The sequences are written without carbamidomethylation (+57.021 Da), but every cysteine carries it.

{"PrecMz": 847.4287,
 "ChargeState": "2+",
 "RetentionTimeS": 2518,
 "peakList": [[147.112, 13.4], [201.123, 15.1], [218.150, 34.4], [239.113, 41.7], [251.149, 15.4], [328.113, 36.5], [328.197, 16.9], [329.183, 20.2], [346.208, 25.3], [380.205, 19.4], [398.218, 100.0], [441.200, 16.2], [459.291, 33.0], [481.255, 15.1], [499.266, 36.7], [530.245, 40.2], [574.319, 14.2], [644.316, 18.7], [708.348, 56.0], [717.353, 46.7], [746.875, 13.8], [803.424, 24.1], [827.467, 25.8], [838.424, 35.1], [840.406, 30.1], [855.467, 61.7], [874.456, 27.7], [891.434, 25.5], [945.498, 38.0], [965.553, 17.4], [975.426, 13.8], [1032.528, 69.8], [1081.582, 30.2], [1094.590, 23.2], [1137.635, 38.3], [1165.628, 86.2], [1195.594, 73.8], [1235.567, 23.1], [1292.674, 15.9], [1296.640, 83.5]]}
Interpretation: FLHTYSAATQDLQAK
How sure: confident, 99%
Could also be: none found
Calculated mass: 1692.8471 Da
Precursor mass error: -2.5 ppm
Protein's organism: Homo sapiens
Residues the ladder does not order: F1-L2, T9-Q10
Marked peaks:
b3 398.22
y12 1296.64
y11 1195.59
y10 1032.53
y13-H2O^2 708.35
y13^2 717.35
int(HT) 239.11
y9 945.50
b4 499.27
p-H2O^2 838.42
y2 218.15
y4 459.29
y8 874.46
b8 891.43
y3 346.21
y7 803.42
b11 1235.57
y3-NH3 329.18
b3-H2O 380.21
b5-H2O 644.32
y3-H2O 328.20
int(LH) 251.15
y2-NH3 201.12
b4-H2O 481.26
y5 574.32
y1 147.11

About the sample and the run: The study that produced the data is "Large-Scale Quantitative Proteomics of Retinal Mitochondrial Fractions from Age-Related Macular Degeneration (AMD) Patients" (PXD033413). The sample comes from Homo sapiens. Sample conditions: material: retinal pigment epithelium, organelle-enriched fraction; clinical group: no AMD (Minnesota Grading System stage 1). Digestion of the proteins employed trypsin. The data come from Orbitrap Fusion Lumos.